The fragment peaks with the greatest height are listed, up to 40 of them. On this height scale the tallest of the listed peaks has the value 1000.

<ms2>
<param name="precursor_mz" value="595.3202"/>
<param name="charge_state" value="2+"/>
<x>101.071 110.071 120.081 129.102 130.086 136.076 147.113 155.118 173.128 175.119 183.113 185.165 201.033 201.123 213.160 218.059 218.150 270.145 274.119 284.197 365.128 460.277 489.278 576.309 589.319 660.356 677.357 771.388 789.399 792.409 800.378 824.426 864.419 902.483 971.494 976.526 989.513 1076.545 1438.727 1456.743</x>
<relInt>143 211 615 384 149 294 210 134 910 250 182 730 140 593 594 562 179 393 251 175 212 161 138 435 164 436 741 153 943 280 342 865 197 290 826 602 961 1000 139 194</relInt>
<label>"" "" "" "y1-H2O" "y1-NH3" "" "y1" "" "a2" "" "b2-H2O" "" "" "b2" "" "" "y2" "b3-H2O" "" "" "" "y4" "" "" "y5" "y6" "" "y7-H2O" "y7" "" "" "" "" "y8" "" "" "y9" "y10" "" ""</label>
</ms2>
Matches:
* ISSIEAELEAK (confidence 99%)
PTMs: none
Error: +1.7 ppm
Share of listed intensity explained: 44%
Cleavages seen: 9 of 10
Neutral mass: 1188.626 Da
Order taken from the database: L8-E9

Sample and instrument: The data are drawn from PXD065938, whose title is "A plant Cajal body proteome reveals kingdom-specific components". Sample species: Nicotiana benthamiana. Sample details: material: leaf nuclear fractions and isolated Cajal bodies; extract: fluorescence-activated sorted nuclei and particles, crosslink reversed; method: label-free, Orbitrap Exploris 480, top20 HCD; pooled peak list. Proteolytic enzyme: trypsin. Fragments with a clear isotope pattern were recalculated as singly charged ions.